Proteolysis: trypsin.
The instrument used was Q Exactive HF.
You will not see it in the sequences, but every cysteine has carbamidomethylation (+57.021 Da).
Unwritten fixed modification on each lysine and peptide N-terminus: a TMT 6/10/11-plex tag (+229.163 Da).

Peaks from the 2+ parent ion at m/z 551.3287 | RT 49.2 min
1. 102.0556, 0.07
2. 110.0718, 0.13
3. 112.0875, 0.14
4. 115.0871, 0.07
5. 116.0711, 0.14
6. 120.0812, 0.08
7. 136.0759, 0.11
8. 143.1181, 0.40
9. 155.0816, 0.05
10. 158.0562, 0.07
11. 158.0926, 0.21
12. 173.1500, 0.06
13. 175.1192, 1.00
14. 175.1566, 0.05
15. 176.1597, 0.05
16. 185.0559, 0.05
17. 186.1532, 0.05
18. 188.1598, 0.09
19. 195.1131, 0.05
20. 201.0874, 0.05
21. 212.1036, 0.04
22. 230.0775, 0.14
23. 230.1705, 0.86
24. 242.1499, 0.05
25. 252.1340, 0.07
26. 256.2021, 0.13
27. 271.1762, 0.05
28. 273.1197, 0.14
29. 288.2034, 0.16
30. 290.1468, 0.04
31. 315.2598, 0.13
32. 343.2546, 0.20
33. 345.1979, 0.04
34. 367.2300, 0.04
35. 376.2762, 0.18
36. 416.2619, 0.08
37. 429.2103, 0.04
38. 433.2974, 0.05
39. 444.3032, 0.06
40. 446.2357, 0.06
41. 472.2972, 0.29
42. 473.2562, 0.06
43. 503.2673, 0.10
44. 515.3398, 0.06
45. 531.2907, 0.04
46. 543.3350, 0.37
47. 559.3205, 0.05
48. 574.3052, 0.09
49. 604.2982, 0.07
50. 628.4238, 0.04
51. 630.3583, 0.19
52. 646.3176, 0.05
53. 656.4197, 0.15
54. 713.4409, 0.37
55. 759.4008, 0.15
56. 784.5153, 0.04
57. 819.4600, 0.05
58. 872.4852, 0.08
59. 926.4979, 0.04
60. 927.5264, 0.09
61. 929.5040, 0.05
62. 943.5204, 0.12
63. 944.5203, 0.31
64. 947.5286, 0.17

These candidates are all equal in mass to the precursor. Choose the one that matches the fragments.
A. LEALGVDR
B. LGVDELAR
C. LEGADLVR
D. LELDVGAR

Select A (LEALGVDR). Matches (b and y ions) = 11 for A, 4 for B, 6 for C and 6 for D.

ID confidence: 99%
Fragment matches: imm E at 102.0556, imm R-NH3 at 112.0875, y1-NH3 at 158.0926, y1 at 175.1192, internal-EA at 201.0874, whole tag at 230.1705, internal-ALG at 242.1499, y2-NH3 at 273.1197, y2 at 290.1468, a1 at 315.2598, b1 at 343.2546, y4-NH3 at 429.2103, a2 at 444.3032, y4 at 446.2357, b2 at 472.2972, a3 at 515.3398, b3 at 543.3350, y5 at 559.3205, a4 at 628.4238, y6 at 630.3583, b4 at 656.4197, b5 at 713.4409, y7 at 759.4008